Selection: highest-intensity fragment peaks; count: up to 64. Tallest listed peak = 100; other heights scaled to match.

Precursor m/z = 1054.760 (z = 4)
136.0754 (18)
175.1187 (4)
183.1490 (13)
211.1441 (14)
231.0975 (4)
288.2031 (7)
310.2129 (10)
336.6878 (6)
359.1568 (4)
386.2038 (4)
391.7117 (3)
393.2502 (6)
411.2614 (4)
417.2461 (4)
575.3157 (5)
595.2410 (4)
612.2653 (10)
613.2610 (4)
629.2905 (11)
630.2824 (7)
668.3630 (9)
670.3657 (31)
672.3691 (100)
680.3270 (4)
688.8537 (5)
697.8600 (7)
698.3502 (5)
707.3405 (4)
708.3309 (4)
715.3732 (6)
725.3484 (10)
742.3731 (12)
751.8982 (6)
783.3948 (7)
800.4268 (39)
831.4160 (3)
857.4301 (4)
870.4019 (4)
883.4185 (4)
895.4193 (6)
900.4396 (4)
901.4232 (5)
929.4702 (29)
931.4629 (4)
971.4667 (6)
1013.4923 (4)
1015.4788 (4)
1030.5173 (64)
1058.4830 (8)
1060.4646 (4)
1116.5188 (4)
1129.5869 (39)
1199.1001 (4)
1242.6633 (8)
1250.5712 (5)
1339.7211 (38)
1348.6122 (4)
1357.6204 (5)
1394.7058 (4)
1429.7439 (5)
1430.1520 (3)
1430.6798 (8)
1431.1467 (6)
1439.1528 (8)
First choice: ISNANEISAN[+0.9840]TNNTC[+57.0215]TISTSKFESQYPIVTEQPSAEIR
Match probability: 60%
Alternative assignments: ISNANEISANTNN[+0.9840]TC[+57.0215]TISTSKFESQYPIVTEQPSAEIR (prob. 10%); ISNANEISANTN[+0.9840]NTC[+57.0215]TISTSKFESQYPIVTEQPSAEIR (prob. 10%); ISNANEISANTNNTC[+57.0215]TISTSKFESQYPIVTEQPSAEIR as its M+1 isotope (prob. 5%); other (prob. 15%)
Organism: Saccharomyces cerevisiae | Precursor neutral mass: 4215.011 Da
Assigned peaks, taking the likeliest candidate: {"y6": 672.37, "y9": 1030.52, "y10": 1129.59, "y7": 800.43, "y12": 1339.72, "y12^2": 670.37, "y8": 929.47, "imm Y": 136.08, "int. PI": 211.14, "int. PI-28": 183.15, "b7": 742.37, "b6": 629.29, "int. PIV": 310.21, "b7-17": 725.35, "b6-17": 612.27, "int. PIVTEQ": 668.36, "y11": 1242.66, "b26^2": 1439.15, "y2": 288.20, "y7-17": 783.39, "y13^2": 751.90, "y6^2": 336.69, "b25^2": 1357.62, "y5": 575.32, "int. TEQ": 359.16, "y9-17": 1013.49, "b9": 900.44, "y1": 175.12, "b25-18^2": 1348.61, "b4": 386.20, "b10": 1015.48, "y21^2": 1199.10, "int. PIVT": 411.26, "b9-17": 883.42, "b11": 1116.52, "y3": 417.25, "int. TE": 231.10, "b26-18^2": 1430.15, "y7-18^2": 391.71}

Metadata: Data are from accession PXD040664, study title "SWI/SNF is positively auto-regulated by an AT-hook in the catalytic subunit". The sample material stems from Saccharomyces cerevisiae. Experimental condition: material: purified SWI/SNF complex bound to nucleosomes; treatment: BS3 crosslinking; dose: 115 uM BS3; time: 2 h crosslinking. Protease used: trypsin. The peptide ions were fragmented by HCD; the mass spectrometer was LTQ Orbitrap Elite.